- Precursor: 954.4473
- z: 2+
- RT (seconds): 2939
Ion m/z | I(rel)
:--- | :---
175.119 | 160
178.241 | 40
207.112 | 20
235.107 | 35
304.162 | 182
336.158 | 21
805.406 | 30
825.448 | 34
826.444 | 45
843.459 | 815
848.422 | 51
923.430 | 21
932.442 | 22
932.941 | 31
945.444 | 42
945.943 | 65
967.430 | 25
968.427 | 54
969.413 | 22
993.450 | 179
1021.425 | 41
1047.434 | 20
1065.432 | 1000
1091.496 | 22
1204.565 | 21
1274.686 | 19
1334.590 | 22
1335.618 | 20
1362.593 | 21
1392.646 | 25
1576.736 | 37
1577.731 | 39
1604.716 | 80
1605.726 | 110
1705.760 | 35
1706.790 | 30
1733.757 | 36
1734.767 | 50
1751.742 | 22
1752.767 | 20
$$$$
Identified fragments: 175.12 = y1, 304.16 = y2, 843.46 = y7, 235.11 = b2, 336.16 = b3, 1065.43 = b10, 1362.59 = b13, 1604.72 = b15, 1733.76 = b16, 825.45 = y7-H2O, 826.44 = y7-NH3, 1091.50 = y10-NH3, 1204.57 = y11-NH3, 1335.62 = y12-NH3, 1392.65 = y13-NH3, 1047.43 = b10-H2O, 207.11 = a2, 1576.74 = a15, 945.44 = parent-H2O^2+, 945.94 = parent-NH3^2+, 1577.73 = a15 M+1, 1605.73 = b15 M+1, 1734.77 = b16 M+1
Ranked matches:
1) YATYGMLAGDPSILEER with a sodium ion in place of a proton (+21.982 Da); the site is not settled 0.40
Neutral mass: 1906.880 Da

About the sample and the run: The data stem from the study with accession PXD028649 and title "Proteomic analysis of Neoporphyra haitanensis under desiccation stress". Organism(s): Pyropia haitanensis. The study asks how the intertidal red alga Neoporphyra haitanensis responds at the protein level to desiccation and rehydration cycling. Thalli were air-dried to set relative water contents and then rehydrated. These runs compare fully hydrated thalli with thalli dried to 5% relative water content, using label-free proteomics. Sample details: material: thalli; treatment: hydrated (control). The peptides result from digestion with trypsin. Instrument used: Orbitrap Fusion Lumos. Fragmentation used: HCD.